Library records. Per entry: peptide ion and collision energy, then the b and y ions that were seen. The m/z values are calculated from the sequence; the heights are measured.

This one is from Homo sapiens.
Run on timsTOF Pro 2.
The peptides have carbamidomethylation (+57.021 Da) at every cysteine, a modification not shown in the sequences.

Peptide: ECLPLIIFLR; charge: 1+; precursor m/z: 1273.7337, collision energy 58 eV
435.271   621 [y3+]
548.355   729 [y4+]
613.301   270 [b5+]
726.385   594 [b6+]
774.524   270 [y6+]
839.470   999 [b7+]
871.576   270 [y7+]
1099.622   621 [b9+]
1144.691   648 [y9+]

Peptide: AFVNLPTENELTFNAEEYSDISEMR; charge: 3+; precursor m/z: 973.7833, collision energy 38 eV
306.159   948 [y2+]
432.224   999 [b4+]
435.202   186 [y3+]
522.234   880 [y4+]
545.308   796 [b5+]
837.377   423 [y7+]
1000.440   423 [y8+]
1115.537   203 [b10+]
1129.483   847 [y9+]
1188.021   186 [y20++]
1228.621   745 [b11+]
1258.526   440 [y10+]
1329.563   169 [y11+]

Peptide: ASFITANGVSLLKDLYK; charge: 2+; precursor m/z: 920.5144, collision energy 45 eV
306.145   999 [b3+]
419.229   866 [b4+]
423.260   833 [y3+]
520.277   183 [b5+]
538.287   749 [y4+]
666.382   166 [y5+]
979.582   716 [y8+]
1249.715   932 [y11+]
1320.752   999 [y12+]
1693.916   682 [b16+]

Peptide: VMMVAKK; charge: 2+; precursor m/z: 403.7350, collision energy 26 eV
231.116   190 [b2+]
275.208   349 [y2+]
346.245   619 [y3+]
362.157   983 [b3+]
445.313   999 [y4+]
576.354   951 [y5+]
707.394   460 [y6+]

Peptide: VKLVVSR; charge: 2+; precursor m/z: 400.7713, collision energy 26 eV
228.171   177 [b2+]
341.255   87 [b3+]
361.219   117 [y3+]
440.323   196 [b4+]
460.288   603 [y4+]
573.372   999 [y5+]
701.467   102 [y6+]

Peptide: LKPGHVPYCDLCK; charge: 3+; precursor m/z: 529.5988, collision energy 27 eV
242.186   508 [b2+]
307.143   999 [y2+]
420.228   677 [y3+]
429.678   85 [y6++]
478.204   110 [y7++]
533.319   229 [b5+]
535.254   356 [y4+]
584.284   466 [b10++]
596.268   356 [y9++]
624.779   186 [y10++]
673.305   432 [y11++]
695.285   525 [y5+]
858.348   220 [y6+]
955.401   466 [y7+]
1054.470   85 [y8+]

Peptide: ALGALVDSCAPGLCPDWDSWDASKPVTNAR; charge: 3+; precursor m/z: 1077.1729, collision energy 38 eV
313.187   699 [b4+]
426.271   278 [b5+]
525.340   233 [b6+]
622.823   621 [y11++]
657.368   244 [y6+]
785.463   366 [y7+]
874.405   122 [y15++]
887.429   255 [b9+]
922.932   244 [y16++]
958.466   255 [b10+]
1002.947   477 [y17++]
1088.000   266 [y19++]
1136.526   999 [y20++]
1172.045   389 [y21++]
1225.625   710 [b13+]
1252.060   422 [y22++]
1295.576   244 [y23++]
1353.090   721 [y24++]
1402.624   655 [y25++]
1459.166   133 [y26++]
1523.195   255 [y28++]